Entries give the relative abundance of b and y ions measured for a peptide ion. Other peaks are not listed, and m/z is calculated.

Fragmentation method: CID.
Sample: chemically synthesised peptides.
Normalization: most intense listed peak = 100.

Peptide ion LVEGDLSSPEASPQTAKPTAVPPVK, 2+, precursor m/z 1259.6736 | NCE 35
440.2867 (82%) y4
514.2507 (4%) b5
539.3552 (7%) y5
610.3923 (7%) y6
618.8691 (1%) y12 2+
627.3348 (6%) b6
667.3956 (7%) y13 2+
711.4399 (3%) y7
714.3668 (7%) b7
746.4301 (3%) y15 2+
801.3989 (8%) b8
808.4927 (48%) y8
810.9514 (8%) y16 2+
859.4778 (30%) y17 2+
898.4517 (2%) b9
902.9938 (7%) y18 2+
936.5877 (24%) y9
946.5098 (24%) y19 2+
1003.0519 (74%) y20 2+
1007.6248 (16%) y10
1027.4943 (7%) b10
1040.0338 (2%) b21 2+
1060.5653 (7%) y21 2+
1089.0760 (37%) y22 2+
1098.5314 (8%) b11
1108.6725 (14%) y11
1137.0867 (3%) b23 2+
1153.5974 (26%) y23 2+
1185.5634 (21%) b12
1186.6208 (16%) b24 2+
1203.1316 (5%) y24 2+
1236.7311 (6%) y12
1282.6161 (1%) b13
1333.7838 (100%) y13
1410.6747 (4%) b14
1420.8158 (50%) y14
1491.8529 (22%) y15
1511.7224 (5%) b15
1582.7595 (10%) b16
1620.8955 (5%) y16
1710.8545 (6%) b17
1717.9484 (80%) y17
1804.9803 (18%) y18
1807.9072 (3%) b18
1892.0123 (9%) y19
1908.9550 (2%) b19
1979.9921 (4%) b20

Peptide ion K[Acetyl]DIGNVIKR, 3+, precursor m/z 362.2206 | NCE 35
143.5735 (5%) b2 2+
175.1190 (6%) y1
208.6526 (3%) y3 2+
258.1868 (5%) y4 2+
285.6477 (2%) b5 2+
286.1397 (20%) b2
303.2139 (17%) y2
315.2083 (4%) y5 2+
335.1819 (2%) b6 2+
343.7190 (39%) y6 2+
391.7240 (4%) b7 2+
399.2238 (6%) b3
400.2610 (100%) y7 2+
416.2980 (24%) y3
456.2453 (2%) b4
457.7745 (77%) y8 2+
515.3664 (4%) y4
570.2882 (11%) b5
629.4093 (1%) y5
669.3566 (8%) b6
686.4308 (6%) y6

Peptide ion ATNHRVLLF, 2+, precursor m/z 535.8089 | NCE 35
166.0863 (3%) y1
279.1703 (9%) y2
290.6512 (2%) b5 2+
340.1854 (6%) b6 2+
392.2544 (4%) y3
396.7274 (46%) b7 2+
424.1939 (2%) b4
449.7665 (14%) y7 2+
453.2694 (100%) b8 2+
491.3228 (3%) y4
500.2903 (6%) y8 2+
580.2950 (5%) b5
647.4239 (6%) y5
679.3634 (6%) b6
784.4828 (6%) y6
792.4475 (15%) b7
898.5258 (4%) y7
905.5316 (5%) b8

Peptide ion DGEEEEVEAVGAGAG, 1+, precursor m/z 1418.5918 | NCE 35
502.2620 (1%) y7
631.3046 (5%) y8
689.2261 (3%) b6
730.3730 (4%) y9
788.2945 (5%) b7
859.4156 (7%) y10
917.3370 (10%) b8
988.4582 (40%) y11
1087.4426 (93%) b10
1144.4641 (21%) b11
1215.5012 (74%) b12
1246.5433 (2%) y13
1272.5226 (32%) b13
1343.5597 (100%) b14

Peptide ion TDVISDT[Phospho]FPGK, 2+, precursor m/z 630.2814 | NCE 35
204.1343 (1%) y2
217.0819 (12%) b2
301.1870 (31%) y3
315.1384 (3%) y5 2+
316.1503 (50%) b3
372.6518 (2%) y6 2+
416.1678 (4%) y7 2+
429.2344 (26%) b4
448.2554 (14%) y4
472.7099 (6%) y8 2+
516.2664 (14%) b5
522.2441 (19%) y9 2+
579.7576 (5%) y10 2+
744.2964 (18%) y6
812.3074 (4%) b7
831.3284 (100%) y7
944.4125 (49%) y8
959.3758 (10%) b8
1043.4810 (13%) y9
1056.4286 (1%) b9
1113.4500 (4%) b10

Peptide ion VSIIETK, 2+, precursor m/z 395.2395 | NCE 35
147.1128 (1%) y1
187.1077 (30%) b2
248.1605 (12%) y2
300.1918 (3%) b3
302.1892 (11%) y5 2+
377.2031 (12%) y3
413.2758 (3%) b4
490.2871 (38%) y4
542.3184 (7%) b5
603.3712 (100%) y5
690.4033 (36%) y6

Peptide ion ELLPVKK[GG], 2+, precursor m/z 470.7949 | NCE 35
243.1339 (32%) b2
261.1557 (27%) y1
293.1896 (7%) y4 2+
340.7207 (11%) b6 2+
349.7316 (5%) y5 2+
356.2180 (30%) b3
389.2507 (11%) y2
406.2737 (7%) y6 2+
453.2708 (100%) b4
488.3191 (4%) y3
552.3392 (10%) b5
585.3719 (15%) y4
680.4341 (18%) b6
698.4559 (25%) y5
811.5400 (84%) y6

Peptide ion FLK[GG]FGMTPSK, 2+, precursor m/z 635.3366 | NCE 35
234.1448 (4%) y2
261.1598 (6%) b2
310.6573 (2%) y6 2+
331.1976 (32%) y3
384.1915 (3%) y7 2+
432.2453 (19%) y4
503.2976 (71%) b3
505.2604 (61%) y8 2+
518.7679 (1%) b8 2+
561.8024 (14%) y9 2+
562.2839 (5%) b9 2+
563.2858 (7%) y5
620.3073 (47%) y6
650.3660 (15%) b4
707.3875 (4%) b5
767.3756 (100%) y7
838.4280 (15%) b6
939.4757 (29%) b7
1009.5135 (39%) y8
1036.5284 (1%) b8
1122.5975 (1%) y9
1123.5604 (4%) b9

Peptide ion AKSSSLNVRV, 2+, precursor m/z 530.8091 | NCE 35
200.1394 (16%) b2
274.1874 (4%) y2
287.1714 (5%) b3
300.6950 (1%) y5 2+
344.2110 (3%) y6 2+
344.6848 (2%) b7 2+
373.2558 (3%) y3
374.2034 (3%) b4
431.2431 (13%) y8 2+
461.2354 (3%) b5
472.2696 (32%) b9 2+
487.2987 (11%) y4
495.2906 (25%) y9 2+
574.3195 (3%) b6
600.3828 (8%) y5
687.4148 (12%) y6
688.3624 (3%) b7
774.4468 (24%) y7
787.4308 (3%) b8
861.4789 (100%) y8
943.5320 (2%) b9

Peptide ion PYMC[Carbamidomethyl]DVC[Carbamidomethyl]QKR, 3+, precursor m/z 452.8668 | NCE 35
175.1190 (6%) y1
261.1234 (10%) b2
296.1552 (6%) y4 2+
303.2139 (2%) y2
345.6894 (66%) y5 2+
392.1638 (4%) b3
403.2029 (3%) y6 2+
431.2725 (15%) y3
483.2182 (12%) y7 2+
548.7385 (100%) y8 2+
552.1945 (3%) b4
591.3032 (13%) y4
630.2701 (66%) y9 2+
667.2214 (23%) b5
690.3716 (3%) y5
766.2899 (2%) b6
805.3985 (3%) y6
965.4291 (1%) y7

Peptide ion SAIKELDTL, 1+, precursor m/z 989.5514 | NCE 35
400.2554 (5%) b4
529.2980 (28%) b5
590.3032 (1%) y5
642.3821 (45%) b6
718.3981 (29%) y6
757.4091 (100%) b7
831.4822 (15%) y7
858.4567 (63%) b8

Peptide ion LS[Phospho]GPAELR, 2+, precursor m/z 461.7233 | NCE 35
175.1190 (14%) y1
244.6450 (4%) y4 2+
281.0897 (21%) b2
288.2030 (74%) y2
293.1714 (6%) y5 2+
321.6821 (14%) y6 2+
338.1112 (5%) b3
405.1813 (100%) y7 2+
417.2456 (29%) y3
435.1639 (3%) b4
488.2827 (6%) y4
506.2010 (9%) b5
585.3355 (20%) y5
635.2437 (13%) b6
642.3569 (36%) y6
748.3277 (4%) b7
809.3553 (14%) y7

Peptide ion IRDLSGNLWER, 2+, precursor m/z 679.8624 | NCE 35
270.1924 (17%) b2
304.1616 (5%) y2
378.7036 (2%) b7 2+
385.2194 (41%) b3
435.2456 (3%) b8 2+
487.7563 (4%) y8 2+
490.2408 (20%) y3
498.3035 (7%) b4
528.2853 (6%) b9 2+
585.3355 (9%) b5
592.8066 (5%) b10 2+
603.3250 (13%) y4
623.3204 (21%) y10 2+
642.3569 (8%) b6
717.3679 (7%) y5
756.3999 (24%) b7
774.3893 (34%) y6
861.4213 (59%) y7
869.4839 (54%) b8
974.5054 (84%) y8
1055.5632 (45%) b9
1089.5323 (100%) y9
1184.6058 (95%) b10